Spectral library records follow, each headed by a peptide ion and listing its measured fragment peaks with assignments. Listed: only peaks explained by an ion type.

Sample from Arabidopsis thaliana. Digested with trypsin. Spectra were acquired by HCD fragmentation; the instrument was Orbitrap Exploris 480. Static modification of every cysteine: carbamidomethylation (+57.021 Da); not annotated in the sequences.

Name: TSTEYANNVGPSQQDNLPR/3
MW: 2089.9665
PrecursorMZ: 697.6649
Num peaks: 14
136.074 19 imm(Y)
175.115 16 y1
189.084 16 b2
272.167 47 y2
385.248 16 y3
499.293 25 y4
614.315 27 y5
742.368 44 y6
749.305 15 b7-H2O
870.434 18 y7
881.349 20 b8
957.459 34 y8
1054.521 45 y9
1111.530 100 y10
Match confidence: confident